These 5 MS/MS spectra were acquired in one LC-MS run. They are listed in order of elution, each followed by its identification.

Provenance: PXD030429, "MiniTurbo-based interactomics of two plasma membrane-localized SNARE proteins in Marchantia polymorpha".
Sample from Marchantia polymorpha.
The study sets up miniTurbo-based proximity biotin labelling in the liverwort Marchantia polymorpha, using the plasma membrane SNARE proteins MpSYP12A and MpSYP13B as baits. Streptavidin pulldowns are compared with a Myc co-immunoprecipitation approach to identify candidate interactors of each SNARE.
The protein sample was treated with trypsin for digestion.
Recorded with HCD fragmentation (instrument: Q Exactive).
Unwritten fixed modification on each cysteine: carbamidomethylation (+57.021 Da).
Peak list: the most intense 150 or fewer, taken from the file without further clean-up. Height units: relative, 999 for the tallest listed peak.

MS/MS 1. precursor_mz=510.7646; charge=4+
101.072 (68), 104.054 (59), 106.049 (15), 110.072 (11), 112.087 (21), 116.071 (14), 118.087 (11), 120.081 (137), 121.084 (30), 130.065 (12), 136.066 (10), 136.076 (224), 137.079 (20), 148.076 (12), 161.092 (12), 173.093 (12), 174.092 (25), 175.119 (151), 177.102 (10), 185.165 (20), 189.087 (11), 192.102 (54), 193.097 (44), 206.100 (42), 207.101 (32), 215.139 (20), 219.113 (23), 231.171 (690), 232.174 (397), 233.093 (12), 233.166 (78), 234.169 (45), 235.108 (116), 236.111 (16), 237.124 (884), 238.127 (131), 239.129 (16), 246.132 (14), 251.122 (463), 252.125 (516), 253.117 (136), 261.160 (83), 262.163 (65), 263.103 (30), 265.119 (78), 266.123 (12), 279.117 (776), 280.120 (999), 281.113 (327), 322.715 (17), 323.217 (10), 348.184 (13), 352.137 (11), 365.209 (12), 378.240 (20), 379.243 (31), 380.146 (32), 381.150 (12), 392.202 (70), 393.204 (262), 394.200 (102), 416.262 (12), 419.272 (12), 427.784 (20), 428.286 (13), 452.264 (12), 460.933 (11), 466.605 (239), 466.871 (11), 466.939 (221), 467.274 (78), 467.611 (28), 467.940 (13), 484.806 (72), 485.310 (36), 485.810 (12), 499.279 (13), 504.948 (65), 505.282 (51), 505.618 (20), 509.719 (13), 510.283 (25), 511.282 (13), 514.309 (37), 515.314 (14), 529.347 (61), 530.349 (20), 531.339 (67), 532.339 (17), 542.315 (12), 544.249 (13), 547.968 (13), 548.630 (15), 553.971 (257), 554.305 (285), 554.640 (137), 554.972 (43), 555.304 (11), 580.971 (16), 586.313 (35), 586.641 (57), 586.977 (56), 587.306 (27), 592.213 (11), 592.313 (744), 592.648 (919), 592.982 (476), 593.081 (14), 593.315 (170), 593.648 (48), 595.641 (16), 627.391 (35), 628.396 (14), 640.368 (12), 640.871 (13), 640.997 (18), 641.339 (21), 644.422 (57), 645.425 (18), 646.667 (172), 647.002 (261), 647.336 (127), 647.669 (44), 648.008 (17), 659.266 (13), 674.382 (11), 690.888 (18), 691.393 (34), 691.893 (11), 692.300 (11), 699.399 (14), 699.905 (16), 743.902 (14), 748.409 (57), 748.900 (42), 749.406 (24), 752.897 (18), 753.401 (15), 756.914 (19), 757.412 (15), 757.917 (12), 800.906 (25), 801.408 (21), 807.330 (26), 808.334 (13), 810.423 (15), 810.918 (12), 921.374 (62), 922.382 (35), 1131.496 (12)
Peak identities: imm. R-NH3 at 112.087 | imm. F at 120.081 | imm. F iso1 at 121.084 | imm. Y at 136.076 | imm. Y iso1 at 137.079 | y1 at 175.119 | a2 at 237.124 | a2 iso1 at 238.127 | a2 iso2 at 239.129 | b2 at 265.119 | b2 iso1 at 266.123 | y5 2+ at 322.715 | y5 2+ iso1 at 323.217 | b3 at 380.146 | b3 iso1 at 381.150 | y7-NH3 2+ at 419.272 | y7 2+ at 427.784 | y7 2+ iso1 at 428.286 | y12 3+ at 466.605 | y12 3+ iso1 at 466.939 | y12 3+ iso2 at 467.274 | y12 3+ iso3 at 467.611 | y8 2+ at 484.806 | y8 2+ iso1 at 485.310 | y8 2+ iso2 at 485.810 | y13 3+ at 504.948 | y13 3+ iso1 at 505.282 | y13 3+ iso2 at 505.618 | y4-NH3 at 514.309 | y4-NH3 iso1 at 515.314 | y4 at 531.339 | y4 iso1 at 532.339 | y9 2+ at 542.315 | y14 3+ at 553.971 | y14 3+ iso1 at 554.305 | y14 3+ iso2 at 554.640 | y14 3+ iso3 at 554.972 | y15 3+ at 592.313 | y15 3+ iso1 at 592.648 | y15 3+ iso2 at 592.982 | y15 3+ iso3 at 593.315 | y5-NH3 at 627.391 | y5-NH3 iso1 at 628.396 | y11-NH3 2+ at 640.368 | y11-NH3 2+ iso1 at 640.871 | y5 at 644.422 | y5 iso1 at 645.425 | y16 3+ at 646.667 | y16 3+ iso1 at 647.002 | y16 3+ iso2 at 647.336 | y16 3+ iso3 at 647.669 | y12-NH3 2+ at 690.888 | y12-NH3 2+ iso1 at 691.393 | y12-NH3 2+ iso2 at 691.893 | y12 2+ at 699.399 | y12 2+ iso1 at 699.905 | y13-NH3 2+ at 748.409 | y13 2+ at 756.914 | y13 2+ iso1 at 757.412 | y13 2+ iso2 at 757.917
Ranked matches:
1. TYDFDTGRDNPLISIRR picked at isotope +1 99%
Formula: C88H139N27O29

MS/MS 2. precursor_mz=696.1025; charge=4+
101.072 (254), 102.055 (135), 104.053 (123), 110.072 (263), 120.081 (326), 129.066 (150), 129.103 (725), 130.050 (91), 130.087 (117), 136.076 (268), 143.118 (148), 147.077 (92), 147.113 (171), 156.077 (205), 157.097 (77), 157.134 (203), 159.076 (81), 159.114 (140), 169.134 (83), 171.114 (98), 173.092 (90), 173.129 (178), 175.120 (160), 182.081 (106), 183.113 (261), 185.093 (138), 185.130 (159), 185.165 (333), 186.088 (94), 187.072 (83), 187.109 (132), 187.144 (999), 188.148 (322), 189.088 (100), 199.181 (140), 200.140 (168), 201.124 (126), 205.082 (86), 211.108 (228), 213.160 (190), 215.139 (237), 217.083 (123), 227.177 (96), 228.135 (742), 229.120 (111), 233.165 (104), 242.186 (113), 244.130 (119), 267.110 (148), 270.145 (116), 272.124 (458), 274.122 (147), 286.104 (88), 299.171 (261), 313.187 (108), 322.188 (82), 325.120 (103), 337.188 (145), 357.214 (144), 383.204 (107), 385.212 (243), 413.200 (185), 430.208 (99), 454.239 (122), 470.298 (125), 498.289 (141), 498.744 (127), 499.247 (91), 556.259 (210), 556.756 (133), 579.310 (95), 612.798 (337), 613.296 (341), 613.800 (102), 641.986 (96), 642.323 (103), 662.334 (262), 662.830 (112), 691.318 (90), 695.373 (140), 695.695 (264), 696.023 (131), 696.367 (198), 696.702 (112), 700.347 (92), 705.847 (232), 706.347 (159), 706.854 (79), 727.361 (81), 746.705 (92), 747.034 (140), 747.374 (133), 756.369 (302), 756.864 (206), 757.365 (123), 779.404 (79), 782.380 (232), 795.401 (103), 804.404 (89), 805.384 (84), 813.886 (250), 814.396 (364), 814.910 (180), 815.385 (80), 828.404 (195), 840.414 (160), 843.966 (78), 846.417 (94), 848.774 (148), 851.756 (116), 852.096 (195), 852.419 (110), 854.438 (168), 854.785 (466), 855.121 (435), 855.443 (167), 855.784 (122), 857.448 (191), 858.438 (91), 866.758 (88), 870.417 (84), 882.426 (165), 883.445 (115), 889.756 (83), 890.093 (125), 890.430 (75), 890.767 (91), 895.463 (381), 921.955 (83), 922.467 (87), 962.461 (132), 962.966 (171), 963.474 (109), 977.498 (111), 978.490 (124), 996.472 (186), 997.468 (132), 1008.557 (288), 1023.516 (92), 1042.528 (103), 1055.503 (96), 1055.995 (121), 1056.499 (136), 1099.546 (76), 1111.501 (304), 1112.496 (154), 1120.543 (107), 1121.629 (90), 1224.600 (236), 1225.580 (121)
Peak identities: imm. E at 102.055 | imm. M at 104.053 | imm. F at 120.081 | y1 at 175.120 | a2 at 200.140 | b2-NH3 at 211.108 | b2 at 228.135 | b3 at 299.171 | y2 at 322.188 | b4 at 430.208 | y8 2+ at 498.744 | y8 2+ iso1 at 499.247 | y9 2+ at 556.259 | y9 2+ iso1 at 556.756 | y10 2+ at 612.798 | y10 2+ iso1 at 613.296 | y10 2+ iso2 at 613.800 | y17 3+ at 641.986 | y17 3+ iso1 at 642.323 | y11 2+ at 662.334 | y11 2+ iso1 at 662.830 | y12 2+ at 705.847 | y12 2+ iso1 at 706.347 | y12 2+ iso2 at 706.854 | y20 3+ at 746.705 | y20 3+ iso1 at 747.034 | y20 3+ iso2 at 747.374 | y13 2+ at 756.369 | y13 2+ iso1 at 756.864 | y13 2+ iso2 at 757.365 | y6 at 795.401 | y14-NH3 2+ at 805.384 | y14 2+ at 813.886 | b8-NH3 at 840.414 | y23 3+ at 851.756 | y23 3+ iso1 at 852.096 | b8 at 857.448 | y15 2+ at 870.417 | y7 at 882.426 | y24 3+ at 889.756 | y24 3+ iso1 at 890.093 | y24 3+ iso2 at 890.430 | y24 3+ iso3 at 890.767 | y17 2+ at 962.461 | y17 2+ iso1 at 962.966 | y17 2+ iso2 at 963.474 | y8 at 996.472 | y8 iso1 at 997.468 | b10-H2O at 1023.516 | y19 2+ at 1055.503 | y9 at 1111.501 | y9 iso1 at 1112.496 | y10 at 1224.600
Ranked matches:
1. LNAMLKGEPSLDTSVIDNSSEEKFR picked at isotope +1 99%
Formula: C118H194N32O43S

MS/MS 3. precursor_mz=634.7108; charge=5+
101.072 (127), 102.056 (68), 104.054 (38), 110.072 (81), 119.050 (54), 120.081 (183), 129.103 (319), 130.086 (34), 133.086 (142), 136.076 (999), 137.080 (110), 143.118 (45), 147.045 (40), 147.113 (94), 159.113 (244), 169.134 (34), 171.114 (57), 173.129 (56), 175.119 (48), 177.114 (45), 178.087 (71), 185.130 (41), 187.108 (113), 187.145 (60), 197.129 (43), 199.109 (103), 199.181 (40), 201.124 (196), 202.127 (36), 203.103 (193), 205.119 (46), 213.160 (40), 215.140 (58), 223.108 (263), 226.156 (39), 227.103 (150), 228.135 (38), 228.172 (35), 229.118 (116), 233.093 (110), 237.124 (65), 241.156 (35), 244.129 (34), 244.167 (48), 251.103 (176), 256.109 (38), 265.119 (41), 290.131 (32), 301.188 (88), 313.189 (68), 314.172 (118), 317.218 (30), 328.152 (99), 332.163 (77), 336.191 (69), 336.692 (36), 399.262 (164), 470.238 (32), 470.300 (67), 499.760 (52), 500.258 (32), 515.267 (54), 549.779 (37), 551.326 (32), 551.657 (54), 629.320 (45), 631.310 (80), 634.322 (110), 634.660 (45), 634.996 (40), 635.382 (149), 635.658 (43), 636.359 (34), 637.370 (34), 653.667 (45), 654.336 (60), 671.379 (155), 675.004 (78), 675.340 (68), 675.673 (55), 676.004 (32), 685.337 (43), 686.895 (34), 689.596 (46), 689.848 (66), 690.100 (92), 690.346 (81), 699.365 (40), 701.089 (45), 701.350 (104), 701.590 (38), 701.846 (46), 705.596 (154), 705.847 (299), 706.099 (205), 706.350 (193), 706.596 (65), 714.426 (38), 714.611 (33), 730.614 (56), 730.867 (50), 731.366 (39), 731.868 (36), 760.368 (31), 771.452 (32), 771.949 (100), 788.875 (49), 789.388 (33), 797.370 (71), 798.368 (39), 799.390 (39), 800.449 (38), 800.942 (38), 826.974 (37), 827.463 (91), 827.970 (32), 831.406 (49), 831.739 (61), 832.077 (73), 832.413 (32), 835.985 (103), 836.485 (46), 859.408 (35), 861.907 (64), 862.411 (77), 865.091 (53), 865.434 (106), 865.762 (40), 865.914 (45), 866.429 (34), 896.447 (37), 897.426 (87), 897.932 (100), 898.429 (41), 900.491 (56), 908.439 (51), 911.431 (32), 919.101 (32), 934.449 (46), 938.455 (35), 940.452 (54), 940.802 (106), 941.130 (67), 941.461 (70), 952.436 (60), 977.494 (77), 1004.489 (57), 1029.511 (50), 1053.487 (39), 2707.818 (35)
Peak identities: imm. E at 102.056 | imm. M at 104.054 | imm. H at 110.072 | imm. F at 120.081 | y1-H2O at 129.103 | y1-NH3 at 130.086 | imm. Y at 136.076 | imm. Y iso1 at 137.080 | y1 at 147.113 | a2 at 223.108 | y2-H2O at 226.156 | b2-H2O at 233.093 | y2 at 244.167 | b2 at 251.103 | y3 at 301.188 | int(PET) at 328.152 | b3-H2O at 332.163 | y9 2+ at 499.760 | y9 2+ iso1 at 500.258 | y18 3+ at 675.004 | y18 3+ iso1 at 675.340 | y18 3+ iso2 at 675.673 | y18 3+ iso3 at 676.004 | int(PKEDTK) at 699.365 | y7 at 714.426 | y13 2+ at 730.867 | y13 2+ iso1 at 731.366 | y13 2+ iso2 at 731.868 | b14-NH3 2+ at 788.875 | y22 3+ at 831.406 | y22 3+ iso1 at 831.739 | y22 3+ iso2 at 832.077 | y22 3+ iso3 at 832.413 | y15 2+ at 861.907 | y15 2+ iso1 at 862.411 | y23 3+ at 865.091 | y16-CH4SO 2+ at 865.434 | y16 2+ at 897.426 | y16 2+ iso1 at 897.932 | y16 2+ iso2 at 898.429 | b24 3+ at 919.101 | y25 3+ at 940.452
Ranked matches:
1. YSVPETPKEDTKAFDFISDHM[Oxidation]SNVLGPK picked at isotope +1 90%
Formula: C141H214N34O47S

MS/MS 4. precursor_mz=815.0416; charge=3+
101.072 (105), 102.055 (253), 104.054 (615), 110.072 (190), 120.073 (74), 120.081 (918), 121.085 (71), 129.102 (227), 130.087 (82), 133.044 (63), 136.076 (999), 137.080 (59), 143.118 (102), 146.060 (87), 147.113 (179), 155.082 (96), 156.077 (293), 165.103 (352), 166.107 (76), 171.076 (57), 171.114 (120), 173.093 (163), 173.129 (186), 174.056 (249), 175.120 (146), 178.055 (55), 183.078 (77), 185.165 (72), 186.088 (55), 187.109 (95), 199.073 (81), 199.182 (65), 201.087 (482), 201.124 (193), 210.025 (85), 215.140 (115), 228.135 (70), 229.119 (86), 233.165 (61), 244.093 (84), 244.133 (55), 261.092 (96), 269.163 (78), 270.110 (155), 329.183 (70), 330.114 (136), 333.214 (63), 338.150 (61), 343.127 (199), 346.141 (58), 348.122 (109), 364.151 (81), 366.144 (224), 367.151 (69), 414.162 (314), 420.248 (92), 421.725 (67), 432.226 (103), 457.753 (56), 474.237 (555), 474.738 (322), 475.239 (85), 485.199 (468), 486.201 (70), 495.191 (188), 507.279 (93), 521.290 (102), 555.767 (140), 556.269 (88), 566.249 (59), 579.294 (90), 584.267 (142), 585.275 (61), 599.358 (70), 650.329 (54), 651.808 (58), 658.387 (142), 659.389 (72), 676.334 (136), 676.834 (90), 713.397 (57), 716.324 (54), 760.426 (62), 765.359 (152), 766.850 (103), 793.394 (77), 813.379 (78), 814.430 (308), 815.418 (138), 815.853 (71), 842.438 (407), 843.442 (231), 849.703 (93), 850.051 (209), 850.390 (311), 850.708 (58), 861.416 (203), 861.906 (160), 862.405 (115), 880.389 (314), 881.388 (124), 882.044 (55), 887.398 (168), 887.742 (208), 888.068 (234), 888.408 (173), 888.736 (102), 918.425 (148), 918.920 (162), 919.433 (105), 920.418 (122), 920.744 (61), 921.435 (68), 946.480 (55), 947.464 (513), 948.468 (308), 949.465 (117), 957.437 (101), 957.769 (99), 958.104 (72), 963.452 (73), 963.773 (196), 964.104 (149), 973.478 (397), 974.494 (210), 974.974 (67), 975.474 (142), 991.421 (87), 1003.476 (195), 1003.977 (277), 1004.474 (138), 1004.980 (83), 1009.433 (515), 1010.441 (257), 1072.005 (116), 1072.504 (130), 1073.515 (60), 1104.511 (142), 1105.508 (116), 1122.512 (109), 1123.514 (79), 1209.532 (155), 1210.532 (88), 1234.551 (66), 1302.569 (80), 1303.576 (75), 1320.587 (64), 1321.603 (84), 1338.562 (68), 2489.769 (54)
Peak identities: imm. E at 102.055 | imm. M at 104.054 | y1-H2O at 129.102 | y1-NH3 at 130.087 | y1 at 147.113 | int(MES-H2O) at 330.114 | y3 at 333.214 | int(MES) at 348.122 | y4 at 420.248 | b7 2+ at 421.725 | y5 at 521.290 | b5 at 599.358 | y6 at 650.329 | b6 at 713.397 | y7 at 765.359 | b7 at 842.438 | b7 iso1 at 843.442 | y8 at 880.389 | y8 iso1 at 881.388 | b8 at 973.478 | y9-H2O at 991.421 | y9 at 1009.433 | y9 iso1 at 1010.441 | b9 at 1104.511 | b9 iso1 at 1105.508 | y10 at 1122.512 | y10 iso1 at 1123.514 | y11 at 1209.532 | y11 iso1 at 1210.532 | b11-H2O at 1302.569 | b11-H2O iso1 at 1303.576 | b11 at 1320.587
Ranked matches:
1. SRILENEMMESLEDDETSSVK picked at isotope +1 99%
Formula: C98H164N26O42S2

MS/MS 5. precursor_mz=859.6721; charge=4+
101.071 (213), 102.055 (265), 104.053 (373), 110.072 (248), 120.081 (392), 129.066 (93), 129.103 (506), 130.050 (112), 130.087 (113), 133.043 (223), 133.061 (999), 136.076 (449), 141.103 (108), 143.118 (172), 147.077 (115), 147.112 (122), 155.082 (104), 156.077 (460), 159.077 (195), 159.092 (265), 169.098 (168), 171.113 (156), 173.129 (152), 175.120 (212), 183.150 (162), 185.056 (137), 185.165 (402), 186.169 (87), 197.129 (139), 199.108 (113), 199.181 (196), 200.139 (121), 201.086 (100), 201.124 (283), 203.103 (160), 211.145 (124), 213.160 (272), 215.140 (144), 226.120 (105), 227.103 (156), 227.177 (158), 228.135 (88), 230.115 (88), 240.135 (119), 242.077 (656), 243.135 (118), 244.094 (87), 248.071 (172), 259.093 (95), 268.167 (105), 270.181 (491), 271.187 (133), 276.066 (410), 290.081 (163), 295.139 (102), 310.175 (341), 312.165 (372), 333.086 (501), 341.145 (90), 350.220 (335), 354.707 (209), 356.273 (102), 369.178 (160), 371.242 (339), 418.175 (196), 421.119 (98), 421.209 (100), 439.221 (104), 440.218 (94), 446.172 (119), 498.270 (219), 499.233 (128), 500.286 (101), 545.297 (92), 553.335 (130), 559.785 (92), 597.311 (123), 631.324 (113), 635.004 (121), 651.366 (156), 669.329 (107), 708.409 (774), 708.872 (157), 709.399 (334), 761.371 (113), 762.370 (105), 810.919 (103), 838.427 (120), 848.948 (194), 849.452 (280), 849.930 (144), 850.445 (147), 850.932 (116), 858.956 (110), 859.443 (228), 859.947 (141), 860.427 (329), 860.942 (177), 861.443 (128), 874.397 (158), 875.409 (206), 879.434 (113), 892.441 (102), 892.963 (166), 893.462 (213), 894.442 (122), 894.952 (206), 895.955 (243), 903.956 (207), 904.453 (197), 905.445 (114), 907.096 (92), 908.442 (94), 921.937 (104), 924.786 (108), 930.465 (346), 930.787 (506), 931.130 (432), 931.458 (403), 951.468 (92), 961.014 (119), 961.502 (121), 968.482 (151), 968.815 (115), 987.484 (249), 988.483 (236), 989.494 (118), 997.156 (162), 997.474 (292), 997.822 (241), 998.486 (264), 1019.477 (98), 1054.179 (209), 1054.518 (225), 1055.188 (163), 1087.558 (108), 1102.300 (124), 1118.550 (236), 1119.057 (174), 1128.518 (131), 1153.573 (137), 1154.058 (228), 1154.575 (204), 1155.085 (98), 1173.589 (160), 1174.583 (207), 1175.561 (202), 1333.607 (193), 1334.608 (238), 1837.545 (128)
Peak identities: imm. E at 102.055 | imm. H at 110.072 | imm. F at 120.081 | y1-H2O at 129.103 | y1-NH3 at 130.087 | imm. C(cam) at 133.043 | imm. Y at 136.076 | y2-NH3 2+ at 147.077 | y1 at 147.112 | imm. W at 159.092 | int(PAA) at 240.135 | a2 at 248.071 | int(LPG) at 268.167 | b2 at 276.066 | y2 at 310.175 | b3 at 333.086 | int(PAAE) at 369.178 | a4 at 418.175 | y3-H2O at 421.209 | y3 at 439.221 | b4 at 446.172 | y9-NH3 2+ at 545.297 | y5 at 651.366 | y11 2+ at 708.872 | b16 2+ at 874.397 | y15 2+ at 892.963 | y15 2+ iso1 at 893.462 | y24 3+ at 930.465 | y26 3+ at 997.156 | b24-NH3 2+ at 1334.608
Ranked matches:
1. DCGLSLPGPHVDESWPAAEFYNNKVLVEYK picked at isotope +1 90%
Formula: C156H228N38O48S